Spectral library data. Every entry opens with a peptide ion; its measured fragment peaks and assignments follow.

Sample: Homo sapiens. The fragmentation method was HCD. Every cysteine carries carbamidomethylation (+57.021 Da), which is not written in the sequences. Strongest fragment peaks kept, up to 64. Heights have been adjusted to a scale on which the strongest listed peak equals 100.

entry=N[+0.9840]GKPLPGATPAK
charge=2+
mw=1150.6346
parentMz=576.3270
(120.08, 2) (129.10, 100)[y(1)-H2O] (130.09, 3)[y(1)-NH3] (141.10, 2)[internal-PA-CO] (147.11, 9)[y(1)]
(151.09, 2) (155.08, 2)[internal-PG] (169.10, 2)[internal-PA] (183.15, 7)[internal-PL-CO] (186.12, 14)[internal-GK]
(196.11, 3) (211.14, 6)[internal-PL] (213.99, 2) (218.15, 3)[y(2)] (221.09, 3)
(226.12, 3)[internal-PGA] (239.10, 6) (265.13, 10) (273.03, 6) (274.01, 2)
(281.05, 2) (283.14, 38)[b(3)-H2O] (284.01, 15) (285.01, 18) (297.03, 6)
(297.19, 2)[y(3)-H2O] (299.06, 7) (301.15, 6)[b(3)] (309.16, 10) (315.20, 32)[y(3)]
(321.19, 7)[y(7)^2+] (327.17, 9)[internal-PGAT] (329.61, 1) (355.07, 38) (380.19, 2)[b(4)-H2O]
(398.21, 2)[b(4)] (416.25, 5)[y(4)] (434.08, 4) (434.13, 2) (436.26, 2)[internal-PLPGA]
(477.25, 2) (478.98, 2) (487.29, 2)[y(5)] (490.30, 2)[y(10)^2+] (492.57, 1)
(509.31, 2) (511.29, 3)[b(5)] (513.21, 7) (513.27, 6) (518.82, 3)[y(11)^2+]
(519.30, 7) (537.31, 7)[internal-PLPGAT] (544.31, 2)[y(6)] (597.34, 2) (623.36, 9)[y(7)-H2O]
(641.36, 73)[y(7)] (705.40, 2) (736.41, 2) (754.45, 5)[y(8)] (798.90, 2)
(833.49, 10)[y(9)-H2O] (837.45, 5)[b(9)] (843.17, 2) (851.50, 93)[y(9)]
How sure: high

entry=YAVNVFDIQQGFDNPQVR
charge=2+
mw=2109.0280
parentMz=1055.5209
(175.12, 21)[y(1)] (186.12, 18)[internal-VN-CO] (207.11, 16)[a(2)] (214.12, 31)[internal-VN] (228.13, 7)[internal-QV]
(235.11, 41)[b(2)] (256.13, 13) (285.16, 17)[internal-AVN] (289.15, 8) (313.19, 11)[internal-VNV]
(327.17, 15) (334.18, 19)[b(3)] (361.19, 7)[internal-NVF] (377.18, 8) (384.22, 13)[internal-AVNV]
(403.20, 10) (431.19, 9)[b(4)-NH3] (448.22, 43)[b(4)] (455.22, 10) (476.21, 12)[internal-NVFD]
(482.27, 8)[y(4)-NH3] (499.30, 60)[y(4)] (502.27, 18) (519.29, 15)[a(5)] (530.26, 17)[b(5)-NH3]
(547.29, 26)[b(5)] (568.31, 9) (613.34, 74)[y(5)] (635.34, 6) (636.34, 7)
(638.33, 6) (649.33, 8) (694.36, 6)[b(6)] (728.37, 22)[y(6)] (729.36, 6)
(809.38, 11)[b(7)] (875.44, 14)[y(7)] (922.45, 9) (932.46, 73)[y(8)] (1010.57, 7)
(1042.51, 9)[y(9)-H2O] (1043.50, 18)[y(9)-NH3] (1060.52, 44)[y(9)] (1153.53, 6) (1170.56, 9)[y(10)-H2O]
(1171.55, 29)[y(10)-NH3] (1188.57, 76)[y(10)] (1205.59, 6) (1276.63, 6) (1279.62, 6)
(1301.66, 48)[y(11)] (1308.67, 6) (1323.66, 6) (1324.67, 6) (1397.68, 7)
(1399.66, 9)[y(12)-NH3] (1416.69, 61)[y(12)] (1484.71, 7) (1524.77, 6) (1546.73, 9)[y(13)-NH3]
(1547.72, 10) (1563.75, 100)[y(13)] (1662.83, 16)[y(14)] (1776.86, 14)[y(15)]
How sure: high

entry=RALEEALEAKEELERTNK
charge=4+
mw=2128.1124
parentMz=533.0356
(120.08, 21) (129.10, 99)[y(1)-H2O] (130.09, 12)[y(1)-NH3] (136.08, 9) (147.11, 19)[y(1)]
(157.13, 7)[internal-AL-CO] (158.09, 7) (175.12, 31) (185.13, 9)[internal-AL] (200.14, 13)[internal-AK]
(215.14, 10)[internal-LE-CO] (234.12, 7) (243.13, 10)[internal-LE] (248.16, 6) (263.10, 7)
(272.16, 13) (286.15, 6)[internal-ER] (291.10, 17) (298.14, 8) (304.16, 12)
(313.24, 6)[a(3)] (329.18, 7)[internal-EAK] (335.68, 7)[b(6)^2+] (341.23, 32)[b(3)] (343.72, 10)
(387.23, 8) (406.56, 7)[y(10)^3+] (442.28, 9)[a(4)] (443.56, 14) (470.27, 61)[b(4)]
(509.76, 14)[y(8)^2+] (515.26, 10) (518.31, 9)[y(4)] (523.28, 9) (541.31, 7)
(565.30, 8)[y(9)-NH3^2+] (571.32, 16)[a(5)] (573.81, 26)[y(9)^2+] (599.31, 100)[b(5)] (609.33, 33)[y(10)^2+]
(642.36, 26)[a(6)] (647.35, 10)[y(5)] (652.34, 8)[b(6)-H2O] (656.34, 8) (664.84, 25)[y(11)-H2O^2+]
(670.35, 96)[b(6)] (673.85, 33)[y(11)^2+] (685.42, 16) (686.43, 32) (730.39, 28)[y(12)^2+]
(732.38, 9) (755.44, 12)[a(7)] (759.40, 7) (760.44, 13)[y(6)] (766.43, 7)
(773.46, 9) (783.44, 22)[b(7)] (784.45, 6) (889.48, 24)[y(7)] (890.43, 6)
(912.50, 18) (983.53, 8) (1018.54, 31) (1146.65, 8)
How sure: high

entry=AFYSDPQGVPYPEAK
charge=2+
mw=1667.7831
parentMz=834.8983
(120.08, 11)[immonium F] (129.10, 3)[y(1)-H2O] (136.08, 33)[immonium Y] (147.11, 3)[y(1)] (175.12, 2)
(191.12, 20)[a(2)] (218.15, 10)[y(2)] (219.11, 24)[b(2)] (226.12, 9)[internal-PQ] (227.10, 3)[internal-PE]
(251.10, 3)[internal-YS] (261.12, 2)[internal-PY] (274.19, 3) (283.14, 7)[internal-PQG] (298.14, 5)[internal-PEA]
(337.15, 5) (348.12, 10)[internal-YSD-H2O] (354.21, 6) (366.13, 10)[internal-YSD] (382.17, 6)[b(3)]
(382.22, 8) (398.17, 4)[internal-DPQG] (426.23, 3)[y(4)-H2O] (444.24, 54)[y(4)] (487.22, 4)[internal-PYPE]
(497.23, 3) (513.20, 2)[internal-FYSD] (543.28, 19)[y(10)^2+] (558.25, 4)[internal-PYPEA] (566.22, 5)[b(5)-H2O]
(584.24, 5)[b(5)] (607.31, 5)[y(5)] (642.33, 6)[internal-PQGVPY] (643.34, 2) (667.39, 4)
(686.35, 3)[y(6)-H2O] (704.36, 100)[y(6)] (747.33, 5) (803.43, 6)[y(7)] (813.91, 3)
(826.40, 2) (826.90, 5) (860.45, 19)[y(8)] (866.37, 4)[b(8)] (868.42, 3)
(876.45, 3) (896.47, 2) (911.48, 2) (939.45, 2) (947.42, 2)[b(9)-H2O]
(948.42, 2)[b(9)-NH3] (965.43, 11)[b(9)] (971.48, 4)[y(9)-NH3] (975.50, 2) (988.50, 3)[y(9)]
(1026.53, 8) (1028.57, 3) (1050.53, 2) (1085.56, 65)[y(10)] (1099.64, 2)
(1200.59, 7)[y(11)] (1287.62, 13)[y(12)] (1345.73, 6) (1450.69, 4)[y(13)]
How sure: high

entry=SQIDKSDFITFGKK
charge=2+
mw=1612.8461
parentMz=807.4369
(129.10, 44)[y(1)-H2O] (147.11, 10)[y(1)] (148.69, 3) (154.20, 3) (158.94, 3)
(181.06, 7) (186.12, 10)[internal-GK] (199.07, 4)[b(2)-NH3] (199.42, 3) (216.10, 100)[b(2)]
(226.12, 5) (244.13, 5)[internal-DK] (255.59, 4) (262.15, 4) (307.14, 5)
(329.18, 9)[b(3)] (332.23, 10)[y(3)] (333.19, 5)[internal-FGK] (390.49, 5) (444.21, 8)[b(4)]
(479.29, 10)[y(4)] (580.34, 24)[y(5)] (585.83, 9)[y(10)^2+] (643.34, 6)[y(11)^2+] (670.29, 6)
(679.39, 19) (693.43, 6)[y(6)] (699.89, 36)[y(12)^2+] (700.38, 11) (780.91, 11)
(798.42, 24)[precursor-H2O^2+] (798.90, 6)[precursor-NH3^2+] (840.50, 19)[y(7)] (914.49, 6) (955.53, 9)[y(8)]
(1034.51, 11)[b(9)] (1042.57, 45)[y(9)] (1170.65, 25)[y(10)] (1285.66, 23)[y(11)] (1398.75, 27)[y(12)]
How sure: high